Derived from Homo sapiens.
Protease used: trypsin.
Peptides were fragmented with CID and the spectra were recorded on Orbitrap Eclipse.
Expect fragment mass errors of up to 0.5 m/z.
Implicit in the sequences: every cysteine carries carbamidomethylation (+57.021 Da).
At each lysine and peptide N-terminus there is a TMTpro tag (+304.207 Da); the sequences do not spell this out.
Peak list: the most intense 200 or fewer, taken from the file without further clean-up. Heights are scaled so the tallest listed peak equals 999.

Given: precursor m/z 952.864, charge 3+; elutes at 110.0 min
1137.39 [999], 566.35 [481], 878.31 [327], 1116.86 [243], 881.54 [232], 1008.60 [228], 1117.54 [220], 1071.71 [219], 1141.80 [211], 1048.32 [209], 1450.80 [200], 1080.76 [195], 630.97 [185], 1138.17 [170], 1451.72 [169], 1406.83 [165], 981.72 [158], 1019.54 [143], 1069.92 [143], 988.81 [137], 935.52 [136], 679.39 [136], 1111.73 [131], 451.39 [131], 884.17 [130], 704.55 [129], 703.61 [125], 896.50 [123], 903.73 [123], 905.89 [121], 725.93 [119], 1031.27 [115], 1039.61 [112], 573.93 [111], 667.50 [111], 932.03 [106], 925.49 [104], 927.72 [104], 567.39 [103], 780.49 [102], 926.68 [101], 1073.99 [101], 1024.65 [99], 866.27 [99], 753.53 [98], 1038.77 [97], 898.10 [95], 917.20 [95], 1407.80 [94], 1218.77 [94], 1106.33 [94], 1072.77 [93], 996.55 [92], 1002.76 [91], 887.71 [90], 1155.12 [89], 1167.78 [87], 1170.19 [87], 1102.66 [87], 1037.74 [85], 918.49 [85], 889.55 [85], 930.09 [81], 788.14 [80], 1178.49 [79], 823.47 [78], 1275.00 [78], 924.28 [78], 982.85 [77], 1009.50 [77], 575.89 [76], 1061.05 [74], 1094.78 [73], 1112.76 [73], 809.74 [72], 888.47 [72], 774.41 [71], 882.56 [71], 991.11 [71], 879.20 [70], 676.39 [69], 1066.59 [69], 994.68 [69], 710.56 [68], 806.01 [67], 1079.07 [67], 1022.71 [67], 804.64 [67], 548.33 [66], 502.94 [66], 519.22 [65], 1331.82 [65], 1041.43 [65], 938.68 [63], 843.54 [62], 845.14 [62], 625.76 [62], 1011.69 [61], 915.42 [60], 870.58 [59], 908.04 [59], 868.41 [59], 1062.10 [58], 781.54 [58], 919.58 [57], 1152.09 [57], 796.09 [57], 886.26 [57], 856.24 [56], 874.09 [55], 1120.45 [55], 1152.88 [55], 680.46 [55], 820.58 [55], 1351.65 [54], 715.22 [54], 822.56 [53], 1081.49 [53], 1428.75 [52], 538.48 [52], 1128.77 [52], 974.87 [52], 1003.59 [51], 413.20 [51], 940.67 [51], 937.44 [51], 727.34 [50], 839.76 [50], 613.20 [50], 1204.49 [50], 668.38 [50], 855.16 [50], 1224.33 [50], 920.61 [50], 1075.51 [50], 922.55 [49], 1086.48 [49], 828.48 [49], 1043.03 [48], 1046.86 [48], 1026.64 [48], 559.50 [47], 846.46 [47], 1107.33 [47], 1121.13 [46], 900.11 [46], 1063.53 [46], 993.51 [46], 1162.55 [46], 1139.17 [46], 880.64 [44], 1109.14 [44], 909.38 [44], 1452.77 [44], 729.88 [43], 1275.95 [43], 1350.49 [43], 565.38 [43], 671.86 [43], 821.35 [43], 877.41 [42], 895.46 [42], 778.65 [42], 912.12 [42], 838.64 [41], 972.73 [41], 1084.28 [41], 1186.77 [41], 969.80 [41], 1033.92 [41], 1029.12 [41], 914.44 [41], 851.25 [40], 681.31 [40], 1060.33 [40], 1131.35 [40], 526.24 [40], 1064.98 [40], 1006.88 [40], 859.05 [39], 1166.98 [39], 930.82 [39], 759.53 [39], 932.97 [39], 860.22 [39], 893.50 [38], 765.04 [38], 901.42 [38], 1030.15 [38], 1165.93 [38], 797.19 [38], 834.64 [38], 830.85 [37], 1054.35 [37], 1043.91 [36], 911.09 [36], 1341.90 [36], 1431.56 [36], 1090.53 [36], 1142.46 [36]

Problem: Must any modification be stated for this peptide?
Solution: Modifications to report: none.

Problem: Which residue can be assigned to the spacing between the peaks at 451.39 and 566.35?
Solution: The spacing comes out at 114.96. That corresponds to aspartate (D), residue mass 115.03.

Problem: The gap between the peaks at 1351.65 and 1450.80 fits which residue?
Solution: They sit 99.15 apart, and that matches valine (V) (residue mass 99.07).

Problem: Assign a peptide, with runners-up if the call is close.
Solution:
#1 GILDADLDSFVPSDLITTIDK [0.99]

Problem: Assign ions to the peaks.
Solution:
ion	m/z
b19-H2O^2+	1137.39
y2	566.35
y5	881.54
b8	1117.54
b11	1450.80
b18-H2O^2+	1080.76
b11 13C	1451.72
y10	1406.83
b16^2+	988.81
y3	679.39
y1	451.39
b11^2+	725.93
b10-H2O^2+	667.50
b15^2+	932.03
y2 13C	567.39
y4	780.49
y11^2+	753.53
y10 13C	1407.80
b6	889.55
y5 13C	882.56
y6	994.68
y4 13C	781.54
y3 13C	680.46
b10	1351.65

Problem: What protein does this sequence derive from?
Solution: 2-oxoglutarate dehydrogenase-like, mitochondrial (OGDHL, Q9ULD0), residues 138 to 158.

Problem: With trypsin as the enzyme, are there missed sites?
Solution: No missed cleavages.

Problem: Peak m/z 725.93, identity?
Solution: Identity of m/z 725.93: b11^2+ - the first 11 residues (GILDADLDSFV), charge 2+.